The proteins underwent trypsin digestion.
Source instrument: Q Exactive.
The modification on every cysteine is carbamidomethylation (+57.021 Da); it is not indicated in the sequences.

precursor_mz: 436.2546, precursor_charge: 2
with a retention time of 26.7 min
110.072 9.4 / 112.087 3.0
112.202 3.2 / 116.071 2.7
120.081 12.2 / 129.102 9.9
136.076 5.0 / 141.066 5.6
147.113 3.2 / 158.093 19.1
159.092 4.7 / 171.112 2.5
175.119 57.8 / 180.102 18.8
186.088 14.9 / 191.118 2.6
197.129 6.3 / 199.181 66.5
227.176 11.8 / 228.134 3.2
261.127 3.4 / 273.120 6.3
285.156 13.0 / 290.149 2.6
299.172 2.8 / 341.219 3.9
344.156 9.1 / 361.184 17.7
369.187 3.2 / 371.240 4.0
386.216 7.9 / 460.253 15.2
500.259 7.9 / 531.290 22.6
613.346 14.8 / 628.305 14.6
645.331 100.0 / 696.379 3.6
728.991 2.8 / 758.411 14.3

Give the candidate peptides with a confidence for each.
ILNQLDR - 0.98

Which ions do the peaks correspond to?
| m/z | ion |
|---|---|
| 112.087 | imm R-NH3 |
| 158.093 | y(1)-NH3 |
| 175.119 | y(1) |
| 199.181 | a(2) |
| 227.176 | b(2) |
| 228.134 | LN internal |
| 273.120 | y(2)-NH3 |
| 290.149 | y(2) |
| 341.219 | b(3) |
| 531.290 | y(4) |
| 628.305 | y(5)-NH3 |
| 645.331 | y(5) |
| 758.411 | y(6) |